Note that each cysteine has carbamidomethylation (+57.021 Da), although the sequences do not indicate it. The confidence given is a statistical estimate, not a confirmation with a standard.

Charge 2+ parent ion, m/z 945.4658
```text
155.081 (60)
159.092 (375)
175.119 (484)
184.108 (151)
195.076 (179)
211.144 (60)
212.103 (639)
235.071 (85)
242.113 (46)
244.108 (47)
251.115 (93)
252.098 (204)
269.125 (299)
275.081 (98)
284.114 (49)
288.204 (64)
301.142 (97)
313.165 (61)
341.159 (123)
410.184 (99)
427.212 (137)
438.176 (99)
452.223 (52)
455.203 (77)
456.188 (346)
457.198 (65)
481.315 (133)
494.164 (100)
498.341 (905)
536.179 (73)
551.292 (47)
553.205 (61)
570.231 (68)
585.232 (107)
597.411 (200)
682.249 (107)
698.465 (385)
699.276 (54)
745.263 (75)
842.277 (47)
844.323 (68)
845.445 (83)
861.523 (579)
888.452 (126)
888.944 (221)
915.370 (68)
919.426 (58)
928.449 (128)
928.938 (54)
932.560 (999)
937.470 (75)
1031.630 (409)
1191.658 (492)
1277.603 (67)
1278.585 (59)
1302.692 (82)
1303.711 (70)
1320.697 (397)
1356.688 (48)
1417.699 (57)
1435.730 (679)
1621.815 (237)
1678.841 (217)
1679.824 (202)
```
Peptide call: NPGWDECVAYTVPLIR, 99%
PTMs: only the fixed ones
Elemental formula: C85H128N22O25S
Calculated mass: 1888.9142 Da
Error: +1.5 ppm
Intensity explained: 82%
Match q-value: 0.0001
Ion assignments: int(PG) (155.081), Imm-W (159.092), y1 (175.119), a2 (184.108), b2-NH3 (195.076), int(PL) (211.144), b2 (212.103), int(GW) (244.108), b3-H2O (251.115), b3-NH3 (252.098), b3 (269.125), y2 (288.204), int(PGW) (341.159), a4 (427.212), b4-NH3 (438.176), b4 (455.203), int(PGWD) (456.188), y4-NH3 (481.315), y4 (498.341), b5-NH3 (553.205), b5 (570.231), int(PGWDE) (585.232), y5 (597.411), b6-NH3 (682.249), y6 (698.465), b6 (699.276), int(PGWDEC) (745.263), b7-NH3 (842.277), y7 (861.523), y15(2+) (888.452), y8 (932.560), y9 (1031.630), y10 (1191.658), y11-H2O (1302.692), y11 (1320.697), y12 (1435.730), y13 (1621.815), y14 (1678.841)

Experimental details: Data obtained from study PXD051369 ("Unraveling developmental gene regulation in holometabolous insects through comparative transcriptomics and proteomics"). The analysed material came from Bombyx mori. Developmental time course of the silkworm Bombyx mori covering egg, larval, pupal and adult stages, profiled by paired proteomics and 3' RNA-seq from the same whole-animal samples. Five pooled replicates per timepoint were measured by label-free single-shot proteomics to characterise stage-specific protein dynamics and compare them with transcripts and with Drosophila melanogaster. Conditions of this sample: material: whole animal; time: egg, freshly laid (white); stage: egg. Proteolysis was carried out with trypsin. Instrument: Orbitrap Exploris 480; fragmentation: HCD.